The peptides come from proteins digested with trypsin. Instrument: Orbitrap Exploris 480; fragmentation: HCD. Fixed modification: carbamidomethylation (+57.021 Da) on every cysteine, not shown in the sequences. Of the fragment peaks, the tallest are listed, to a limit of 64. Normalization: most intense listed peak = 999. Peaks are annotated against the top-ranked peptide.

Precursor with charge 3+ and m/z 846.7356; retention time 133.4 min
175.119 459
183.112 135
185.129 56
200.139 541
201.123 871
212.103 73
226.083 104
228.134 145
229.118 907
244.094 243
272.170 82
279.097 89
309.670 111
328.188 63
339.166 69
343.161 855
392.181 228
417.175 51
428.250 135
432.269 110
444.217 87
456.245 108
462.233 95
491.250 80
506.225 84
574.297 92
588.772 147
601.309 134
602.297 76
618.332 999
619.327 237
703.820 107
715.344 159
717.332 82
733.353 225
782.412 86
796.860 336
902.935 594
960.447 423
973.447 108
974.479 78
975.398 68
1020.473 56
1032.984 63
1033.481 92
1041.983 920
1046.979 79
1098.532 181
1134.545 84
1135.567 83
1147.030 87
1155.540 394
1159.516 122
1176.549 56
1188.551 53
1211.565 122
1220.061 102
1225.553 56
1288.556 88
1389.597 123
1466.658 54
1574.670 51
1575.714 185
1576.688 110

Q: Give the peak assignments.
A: y1+ +R = 175.119, y3+ +TR = 432.269, y5+ +GE = 618.332, y5++ = 309.670, y6+ +N[+0.9840] = 733.353, y9+ +WQE = 1176.549, y9++ = 588.772, y11++ +TE = 703.820, y12++ +W = 796.860, y14++ +LV = 902.935, y15++ +D = 960.447, y16++ +Y = 1041.983, y17++ +I = 1098.532, y18++ +N = 1155.540, y19++ +E = 1220.061, b2+ +VE = 229.118, b3+ +N = 343.161, b4+ +I = 456.245, y6-H2O+ = 715.344, y9-NH3+ = 1159.516, y10-NH3+ = 1288.556, y11-NH3+ = 1389.597, y16-H2O++ = 1032.984, y18-NH3++ = 1147.030, y19-NH3++ = 1211.565, a2+ = 201.123, a4+ = 428.250, internal-NI-CO = 200.139, internal-EN-H2O = 226.083, internal-NI = 228.134, internal-EN = 244.094, internal-YD = 279.097, internal-DLV = 328.188, internal-IYD = 392.181, internal-WTE = 417.175, internal-GETR = 444.217, internal-YDLV = 491.250, internal-NIYD = 506.225, y16-H2O++ M+1 = 1033.481

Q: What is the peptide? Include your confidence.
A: VENIYDLVWTEWQEN[+0.9840]GETRR (prob. 0.99)